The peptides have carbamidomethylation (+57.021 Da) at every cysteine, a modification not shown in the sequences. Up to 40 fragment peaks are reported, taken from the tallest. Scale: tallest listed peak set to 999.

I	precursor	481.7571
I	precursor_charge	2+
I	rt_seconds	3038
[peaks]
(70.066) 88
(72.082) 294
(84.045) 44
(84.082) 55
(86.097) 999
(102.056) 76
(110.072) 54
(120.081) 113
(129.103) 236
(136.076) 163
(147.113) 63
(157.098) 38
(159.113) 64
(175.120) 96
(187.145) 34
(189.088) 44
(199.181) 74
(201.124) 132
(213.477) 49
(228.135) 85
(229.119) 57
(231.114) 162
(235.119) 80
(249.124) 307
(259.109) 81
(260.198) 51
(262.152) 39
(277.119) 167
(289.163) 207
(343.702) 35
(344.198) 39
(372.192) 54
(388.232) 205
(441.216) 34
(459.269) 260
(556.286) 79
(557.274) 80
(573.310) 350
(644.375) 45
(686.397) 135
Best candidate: EFLNAVNR
Assignment confidence: high
Could also be: nothing close
Modified residues: none | Chemical formula: C42H67N13O13 | Precursor mass error: +1.6 ppm | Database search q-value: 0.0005 | From protein: Phosphomethylpyrimidine kinase (CNAG_03592, J9VW12) | Position in protein: 510-517
Ions assigned: imm(V) = 72.08; imm(E-H2O) = 84.05; imm(L/I) = 86.10; a1 = 102.06; imm(F) = 120.08; y1 = 175.12; internal LN = 228.14; a2 = 249.12; b2-H2O = 259.11; b2 = 277.12; y2 = 289.16; y6^2 = 343.70; b3-H2O = 372.19; y3 = 388.23; y4 = 459.27; y5-NH3 = 556.29; b5-H2O = 557.27; y5 = 573.31; y6 = 686.40

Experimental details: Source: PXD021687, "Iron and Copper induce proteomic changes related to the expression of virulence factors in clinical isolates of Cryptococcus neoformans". Sample source (organism): Cryptococcus neoformans VNI. The sample: strain: clinical isolate 2807 (VNI); material: cytoplasmic protein extract of yeast cells; medium: minimal medium. For digestion, trypsin was used. Acquisition instrument: Q Exactive HF.